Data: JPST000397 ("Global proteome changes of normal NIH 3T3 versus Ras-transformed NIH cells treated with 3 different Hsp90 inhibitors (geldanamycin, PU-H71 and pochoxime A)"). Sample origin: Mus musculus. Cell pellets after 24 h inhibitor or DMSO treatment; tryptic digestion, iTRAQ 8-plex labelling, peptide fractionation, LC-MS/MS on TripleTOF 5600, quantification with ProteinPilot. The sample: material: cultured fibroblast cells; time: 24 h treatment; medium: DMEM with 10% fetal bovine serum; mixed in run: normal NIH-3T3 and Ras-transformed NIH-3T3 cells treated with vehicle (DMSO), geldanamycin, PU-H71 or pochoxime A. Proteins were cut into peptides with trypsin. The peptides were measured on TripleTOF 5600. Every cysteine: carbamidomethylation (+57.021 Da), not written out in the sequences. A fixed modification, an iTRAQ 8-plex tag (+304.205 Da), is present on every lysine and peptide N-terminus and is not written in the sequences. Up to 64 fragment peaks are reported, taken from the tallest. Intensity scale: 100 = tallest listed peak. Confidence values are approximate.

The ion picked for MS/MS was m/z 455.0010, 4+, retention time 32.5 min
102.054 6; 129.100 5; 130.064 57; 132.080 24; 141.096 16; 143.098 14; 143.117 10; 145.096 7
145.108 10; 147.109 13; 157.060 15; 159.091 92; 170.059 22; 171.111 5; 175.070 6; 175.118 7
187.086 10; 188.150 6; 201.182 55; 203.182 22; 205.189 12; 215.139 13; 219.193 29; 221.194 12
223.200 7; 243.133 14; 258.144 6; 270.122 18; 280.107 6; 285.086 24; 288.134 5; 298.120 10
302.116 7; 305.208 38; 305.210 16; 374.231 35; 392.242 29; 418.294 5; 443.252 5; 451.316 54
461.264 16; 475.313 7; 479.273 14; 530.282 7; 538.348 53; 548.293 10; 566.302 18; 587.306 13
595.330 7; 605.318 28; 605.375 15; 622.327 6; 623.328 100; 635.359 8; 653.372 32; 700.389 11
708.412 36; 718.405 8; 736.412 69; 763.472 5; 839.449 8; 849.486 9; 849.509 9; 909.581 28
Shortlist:
1. SSSGLLEWDSK	firm
Elemental formula: C66[13C]14H129N19[15N]2O26
Error: -4.3 ppm
Matched intensity: 54%
Cleavages seen: 10 of 10
Protein match: Heterogeneous nuclear ribonucleoprotein L (Hnrnpl, Q8R081)
Protein positions: 539-549
Taxon: Mus musculus
Precursor neutral mass: 1815.975 Da
Residues whose order the peaks leave open: none
Assignments: 623.328: b4, 159.091: immonium W, 736.412: b5, 451.316: y1, 538.348: y2, 708.412: a5, 653.372: y3, 392.242: b1, 605.318: b4-H2O, 566.302: b3, 461.264: b2-H2O, 305.210: intact tag, 157.060: internal SS-H2O, 243.133: internal LE, 479.273: b2, 215.139: internal LE-CO, 548.293: b3-H2O, 143.117: internal GL-CO, 849.486: b6, 718.405: b5-H2O, 839.449: y4, 635.359: y3-H2O, 595.330: a4, 258.144: internal SGL, 175.070: internal SS, 102.054: immonium E, 171.111: internal GL